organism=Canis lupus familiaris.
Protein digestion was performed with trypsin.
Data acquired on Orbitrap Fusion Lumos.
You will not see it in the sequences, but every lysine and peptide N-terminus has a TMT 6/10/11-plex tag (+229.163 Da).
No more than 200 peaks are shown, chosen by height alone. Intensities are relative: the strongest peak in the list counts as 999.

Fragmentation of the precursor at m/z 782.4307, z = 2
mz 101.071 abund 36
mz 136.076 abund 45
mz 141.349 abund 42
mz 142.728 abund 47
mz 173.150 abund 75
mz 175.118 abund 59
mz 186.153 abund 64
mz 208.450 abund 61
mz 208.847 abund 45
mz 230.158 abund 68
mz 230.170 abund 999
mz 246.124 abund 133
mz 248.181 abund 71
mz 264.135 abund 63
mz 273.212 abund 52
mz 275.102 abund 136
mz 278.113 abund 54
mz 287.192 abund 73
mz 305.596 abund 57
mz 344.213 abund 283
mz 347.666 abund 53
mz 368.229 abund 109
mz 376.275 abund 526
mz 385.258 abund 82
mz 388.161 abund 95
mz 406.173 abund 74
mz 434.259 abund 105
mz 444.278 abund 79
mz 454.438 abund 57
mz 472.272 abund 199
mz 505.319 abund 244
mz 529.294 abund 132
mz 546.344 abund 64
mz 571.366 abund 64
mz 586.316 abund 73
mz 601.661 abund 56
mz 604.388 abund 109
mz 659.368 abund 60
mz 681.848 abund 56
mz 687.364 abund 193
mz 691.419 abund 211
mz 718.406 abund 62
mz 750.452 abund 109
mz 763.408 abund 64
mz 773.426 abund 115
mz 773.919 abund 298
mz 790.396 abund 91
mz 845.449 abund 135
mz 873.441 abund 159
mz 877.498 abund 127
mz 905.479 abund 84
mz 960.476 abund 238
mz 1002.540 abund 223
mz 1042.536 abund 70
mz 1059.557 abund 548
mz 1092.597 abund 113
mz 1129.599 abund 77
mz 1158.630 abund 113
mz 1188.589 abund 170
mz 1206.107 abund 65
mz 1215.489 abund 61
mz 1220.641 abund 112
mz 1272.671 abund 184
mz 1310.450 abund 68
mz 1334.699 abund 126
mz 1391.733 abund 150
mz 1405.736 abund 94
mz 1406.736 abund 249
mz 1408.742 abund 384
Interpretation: NQGGTWSVEK - 99%
PTMs: only the fixed ones
Formula: C63[13C]8H112N16[15N]2O21
Explained intensity: 49%
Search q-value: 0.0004
Protein: Methanethiol oxidase (SELENBP1, A0A8C0SJE9)
Protein positions: 280-289
Taxon: Canis lupus
Precursor neutral mass: 1562.847 Da
Order not fixed by the main ion series: none
Fragment ions: 376.28 y1, 505.32 y2, 604.39 y3, 691.42 y4, 877.50 y5, 1092.60 y8, 1220.64 y9, 344.21 b1, 472.27 b2, 529.29 b3, 586.32 b4, 687.36 b5, 873.44 b6, 960.48 b7, 1188.59 b9, 444.28 a2, 659.37 a5, 845.45 a6, 773.43 prec-H2O(2+), 773.92 prec-NH3(2+), 101.07 imm(Q), 230.17 intact tag